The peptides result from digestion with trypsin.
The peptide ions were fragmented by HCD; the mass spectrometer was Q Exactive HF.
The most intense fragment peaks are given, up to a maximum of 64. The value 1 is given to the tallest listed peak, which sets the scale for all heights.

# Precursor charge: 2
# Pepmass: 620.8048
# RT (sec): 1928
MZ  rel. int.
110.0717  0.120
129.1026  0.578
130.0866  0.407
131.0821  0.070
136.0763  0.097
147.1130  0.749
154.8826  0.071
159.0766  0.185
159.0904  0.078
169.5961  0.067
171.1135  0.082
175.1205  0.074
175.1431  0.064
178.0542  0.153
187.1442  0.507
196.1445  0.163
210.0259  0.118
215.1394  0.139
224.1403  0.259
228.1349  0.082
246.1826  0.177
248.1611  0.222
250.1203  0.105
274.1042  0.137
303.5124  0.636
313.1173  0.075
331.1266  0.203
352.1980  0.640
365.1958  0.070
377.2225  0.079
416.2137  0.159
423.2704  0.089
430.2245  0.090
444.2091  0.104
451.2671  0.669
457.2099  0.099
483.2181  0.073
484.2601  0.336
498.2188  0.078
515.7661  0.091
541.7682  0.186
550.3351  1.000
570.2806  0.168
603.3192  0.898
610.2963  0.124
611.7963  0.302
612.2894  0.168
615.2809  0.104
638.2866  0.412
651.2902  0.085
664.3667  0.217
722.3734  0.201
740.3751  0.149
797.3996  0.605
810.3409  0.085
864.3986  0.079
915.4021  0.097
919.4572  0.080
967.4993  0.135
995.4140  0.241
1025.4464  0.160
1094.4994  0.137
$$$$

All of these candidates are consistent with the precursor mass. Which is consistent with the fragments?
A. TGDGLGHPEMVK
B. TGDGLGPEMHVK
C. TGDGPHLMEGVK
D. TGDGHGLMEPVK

Select A (TGDGLGHPEMVK). The number of matched b and y ions is 19 for A, 15 for B, 12 for C and 14 for D.

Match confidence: almost certain, 99%
Marked peaks: 110.0717 [immonium H] | 129.1026 [y1-H2O] | 130.0866 [y1-NH3] | 131.0821 [a2] | 147.1130 [y1] | 159.0766 [b2] | 171.1135 [GL internal] | 228.1349 [GLG internal] | 246.1826 [y2] | 274.1042 [b3] | 313.1173 [b4-H2O] | 331.1266 [b4] | 365.1958 [GLGH internal] | 377.2225 [y3] | 416.2137 [a5] | 444.2091 [b5] | 457.2099 [PEMV internal] | 483.2181 [b6-H2O] | 484.2601 [y9²⁺] | 498.2188 [b10²⁺] | 541.7682 [y10²⁺] | 570.2806 [y11²⁺] | 603.3192 [y5] | 610.2963 [a7] | 611.7963 [parent-H2O²⁺] | 612.2894 [parent-NH3²⁺] | 638.2866 [b7] | 722.3734 [y6-H2O] | 740.3751 [y6] | 797.3996 [y7] | 864.3986 [b9] | 967.4993 [y9] | 995.4140 [b10] | 1094.4994 [b11]